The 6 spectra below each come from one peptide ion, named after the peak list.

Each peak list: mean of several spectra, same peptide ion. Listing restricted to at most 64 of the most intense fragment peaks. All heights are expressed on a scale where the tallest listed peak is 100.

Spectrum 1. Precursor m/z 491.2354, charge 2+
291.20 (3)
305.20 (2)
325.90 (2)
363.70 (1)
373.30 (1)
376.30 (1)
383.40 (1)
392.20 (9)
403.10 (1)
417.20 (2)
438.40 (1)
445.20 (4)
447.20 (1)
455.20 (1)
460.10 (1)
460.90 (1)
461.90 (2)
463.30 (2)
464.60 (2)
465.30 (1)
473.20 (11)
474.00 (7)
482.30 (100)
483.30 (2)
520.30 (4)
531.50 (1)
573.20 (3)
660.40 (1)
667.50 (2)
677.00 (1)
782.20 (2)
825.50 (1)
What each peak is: {"y4": 392.20, "y5": 520.30, "b4-NH3": 445.20, "b5-NH3": 573.20, "parent-H2O²⁺": 482.30}
Rank 1: QADFQSSAK
Match confidence: 99%
Cleavages seen: 2 of 8
Taxon: Schizosaccharomyces pombe

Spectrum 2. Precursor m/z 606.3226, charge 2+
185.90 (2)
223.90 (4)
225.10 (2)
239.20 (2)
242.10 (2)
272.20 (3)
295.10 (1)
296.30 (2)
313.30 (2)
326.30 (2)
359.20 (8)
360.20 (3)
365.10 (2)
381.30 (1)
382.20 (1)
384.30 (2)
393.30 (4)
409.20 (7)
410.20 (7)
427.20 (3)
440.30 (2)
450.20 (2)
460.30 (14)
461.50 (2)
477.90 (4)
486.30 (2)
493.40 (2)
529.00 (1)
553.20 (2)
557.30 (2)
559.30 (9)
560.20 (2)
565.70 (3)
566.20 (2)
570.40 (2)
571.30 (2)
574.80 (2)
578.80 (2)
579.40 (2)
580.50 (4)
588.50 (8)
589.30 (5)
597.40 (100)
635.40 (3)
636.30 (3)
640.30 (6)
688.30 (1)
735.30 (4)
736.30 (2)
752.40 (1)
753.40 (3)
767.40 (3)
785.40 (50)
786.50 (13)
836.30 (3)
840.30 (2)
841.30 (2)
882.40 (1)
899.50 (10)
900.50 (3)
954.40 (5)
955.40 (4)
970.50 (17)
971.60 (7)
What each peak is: {"y2": 272.20, "y3": 359.20, "y4": 460.30, "y5": 559.30, "y7": 785.40, "y7²⁺": 393.30, "y8": 899.50, "y8²⁺": 450.20, "y9": 970.50, "b2": 242.10, "b4": 427.20, "b7": 752.40, "y7-H2O": 767.40, "b4-H2O": 409.20, "b6-H2O": 635.40, "b7-NH3": 735.30, "parent-H2O²⁺": 597.40, "y3 M+1": 360.20, "y5 M+1": 560.20, "b7-NH3 M+1": 736.30, "y7 M+1": 786.50, "y8 M+1": 900.50, "y9 M+1": 971.60}
Rank 1: QLANPEVTSPR
Match confidence: 99%
Cleavages seen: 7 of 10
Taxon: Schizosaccharomyces pombe

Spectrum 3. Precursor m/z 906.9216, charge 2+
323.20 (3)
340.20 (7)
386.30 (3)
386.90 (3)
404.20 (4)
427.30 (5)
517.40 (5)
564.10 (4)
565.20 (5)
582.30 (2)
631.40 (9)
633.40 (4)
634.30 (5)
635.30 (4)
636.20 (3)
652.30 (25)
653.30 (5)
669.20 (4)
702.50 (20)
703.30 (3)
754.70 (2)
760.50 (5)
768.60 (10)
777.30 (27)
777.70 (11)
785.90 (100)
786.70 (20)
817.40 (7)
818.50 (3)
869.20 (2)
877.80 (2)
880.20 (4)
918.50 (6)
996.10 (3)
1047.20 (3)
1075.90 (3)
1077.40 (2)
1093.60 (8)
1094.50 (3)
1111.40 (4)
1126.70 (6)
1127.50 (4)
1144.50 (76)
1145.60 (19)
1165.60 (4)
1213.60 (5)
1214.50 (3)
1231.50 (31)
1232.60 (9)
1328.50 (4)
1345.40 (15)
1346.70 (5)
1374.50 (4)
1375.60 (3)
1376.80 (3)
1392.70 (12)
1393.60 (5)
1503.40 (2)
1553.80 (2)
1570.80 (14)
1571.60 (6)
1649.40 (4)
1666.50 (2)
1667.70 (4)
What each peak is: {"y3": 404.20, "y4": 517.40, "y5": 631.40, "y6": 702.50, "y7": 817.40, "y8": 918.50, "y10": 1144.50, "y11": 1231.50, "y12": 1345.40, "y14": 1570.80, "y14²⁺": 785.90, "b3": 340.20, "b5": 582.30, "b6": 669.20, "b10": 1111.40, "y3-H2O": 386.30, "y10-H2O": 1126.70, "y11-H2O": 1213.60, "y14-NH3": 1553.80, "y15-NH3": 1667.70, "b3-NH3": 323.20, "b5-NH3": 565.20, "b6-NH3": 652.30, "b10-H2O": 1093.60, "b11-NH3": 1165.60, "b13-NH3": 1392.70, "y14-H2O²⁺ or y14-NH3²⁺": 777.30, "b6-NH3 M+1": 653.30, "y7 M+1": 818.50, "y10 M+1": 1145.60, "y11 M+1": 1232.60, "b13-NH3 M+1": 1393.60}
Rank 1: QNPQNSPETDANLQEK
Match confidence: 99%
Cleavages seen: 11 of 15
Taxon: Schizosaccharomyces pombe

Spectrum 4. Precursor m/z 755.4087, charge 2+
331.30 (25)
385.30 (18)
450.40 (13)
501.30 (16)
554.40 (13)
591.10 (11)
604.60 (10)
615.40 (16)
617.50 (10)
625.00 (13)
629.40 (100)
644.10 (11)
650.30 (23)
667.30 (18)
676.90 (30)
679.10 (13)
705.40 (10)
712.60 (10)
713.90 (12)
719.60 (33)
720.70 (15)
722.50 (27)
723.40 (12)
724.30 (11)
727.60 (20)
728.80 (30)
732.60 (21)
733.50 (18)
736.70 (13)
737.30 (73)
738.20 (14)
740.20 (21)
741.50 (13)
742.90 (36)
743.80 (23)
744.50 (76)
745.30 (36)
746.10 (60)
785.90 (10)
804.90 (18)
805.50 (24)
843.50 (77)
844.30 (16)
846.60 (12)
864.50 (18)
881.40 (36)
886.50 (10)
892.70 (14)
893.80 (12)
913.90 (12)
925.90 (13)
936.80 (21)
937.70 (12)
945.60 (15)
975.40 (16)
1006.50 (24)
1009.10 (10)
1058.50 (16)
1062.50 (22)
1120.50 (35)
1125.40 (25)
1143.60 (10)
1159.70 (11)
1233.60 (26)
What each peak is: {"y3": 385.30, "y5": 629.40, "y6": 744.50, "y7": 843.50, "y8": 1006.50, "y9": 1120.50, "y10": 1233.60, "y10²⁺": 617.50, "b5": 667.30, "b7": 881.40, "b9": 1125.40, "b5-NH3": 650.30, "parent-H2O²⁺": 746.10}
Rank 1: IYINYVDPFPLR
Match confidence: 99%
Cleavages seen: 7 of 11
Taxon: Schizosaccharomyces pombe

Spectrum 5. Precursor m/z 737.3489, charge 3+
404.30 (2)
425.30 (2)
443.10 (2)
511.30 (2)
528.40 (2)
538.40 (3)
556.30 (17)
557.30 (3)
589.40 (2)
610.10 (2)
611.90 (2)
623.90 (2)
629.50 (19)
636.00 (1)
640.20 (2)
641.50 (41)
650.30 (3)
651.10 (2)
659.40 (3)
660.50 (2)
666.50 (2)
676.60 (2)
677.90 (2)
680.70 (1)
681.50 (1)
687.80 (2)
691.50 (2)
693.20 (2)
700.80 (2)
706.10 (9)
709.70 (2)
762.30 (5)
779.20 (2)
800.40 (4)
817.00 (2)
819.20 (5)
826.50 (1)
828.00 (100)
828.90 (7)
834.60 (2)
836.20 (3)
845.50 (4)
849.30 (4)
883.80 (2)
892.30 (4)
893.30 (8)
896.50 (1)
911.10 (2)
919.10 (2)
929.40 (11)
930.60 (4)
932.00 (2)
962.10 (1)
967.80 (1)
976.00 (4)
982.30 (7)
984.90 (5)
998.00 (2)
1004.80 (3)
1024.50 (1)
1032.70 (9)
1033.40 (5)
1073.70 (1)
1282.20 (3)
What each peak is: {"y5": 650.30, "y7": 836.20, "y8": 893.30, "y9²⁺": 511.30, "y11²⁺": 641.50, "y12²⁺": 706.10, "y14²⁺": 828.00, "y15²⁺": 892.30, "b5": 556.30, "b7": 800.40, "b8": 929.40, "b11²⁺": 659.40, "b18²⁺": 1032.70, "y6-NH3": 762.30, "b15-H2O²⁺": 845.50, "b5 M+1": 557.30, "b8 M+1": 930.60}
Rank 1: LEALEPFEPYQGGEM(ox)ENLK
Match confidence: 99%
Cleavages seen: 9 of 18
Taxon: Schizosaccharomyces pombe

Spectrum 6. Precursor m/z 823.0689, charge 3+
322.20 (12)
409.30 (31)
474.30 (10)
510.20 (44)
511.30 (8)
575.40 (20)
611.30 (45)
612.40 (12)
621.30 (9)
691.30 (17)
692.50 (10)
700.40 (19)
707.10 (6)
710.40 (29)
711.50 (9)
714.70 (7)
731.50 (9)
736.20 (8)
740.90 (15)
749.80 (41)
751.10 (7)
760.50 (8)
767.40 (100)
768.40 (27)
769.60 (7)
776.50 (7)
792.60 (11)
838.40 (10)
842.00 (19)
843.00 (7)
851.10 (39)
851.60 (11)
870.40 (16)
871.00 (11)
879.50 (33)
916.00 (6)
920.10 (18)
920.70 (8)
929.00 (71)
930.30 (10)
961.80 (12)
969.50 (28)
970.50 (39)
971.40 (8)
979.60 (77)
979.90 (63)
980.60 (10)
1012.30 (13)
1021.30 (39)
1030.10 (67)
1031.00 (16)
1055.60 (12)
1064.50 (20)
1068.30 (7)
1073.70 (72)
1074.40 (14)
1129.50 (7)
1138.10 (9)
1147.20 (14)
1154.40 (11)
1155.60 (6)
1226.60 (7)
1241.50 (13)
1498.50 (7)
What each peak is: {"y2": 322.20, "y3": 409.30, "y4": 510.20, "y5": 611.30, "y6": 710.40, "y7": 767.40, "y8": 838.40, "y9": 969.50, "y12": 1226.60, "b11": 1241.50, "b11²⁺": 621.30, "b13²⁺": 700.40, "b14²⁺": 749.80, "b16²⁺": 851.10, "b17²⁺": 879.50, "b18²⁺": 929.00, "b19²⁺": 979.60, "b20²⁺": 1030.10, "b21²⁺": 1073.70, "b22²⁺": 1147.20, "b13-H2O²⁺": 691.30, "b14-H2O²⁺": 740.90, "b16-H2O²⁺": 842.00, "b17-H2O²⁺": 870.40, "b18-H2O²⁺": 920.10, "b19-H2O²⁺": 970.50, "b21-H2O²⁺": 1064.50, "b22-H2O²⁺": 1138.10, "y4 M+1": 511.30, "y5 M+1": 612.40, "y6 M+1": 711.50, "y7 M+1": 768.40}
Rank 1: SPSYDDLNHLVSAVMAGVTTSFR
Match confidence: 99%
Cleavages seen: 11 of 22
Taxon: Schizosaccharomyces pombe

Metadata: The origin of the sample is Schizosaccharomyces pombe. Method used for fragmentation: CID. Expect fragment mass errors of up to 0.5 m/z.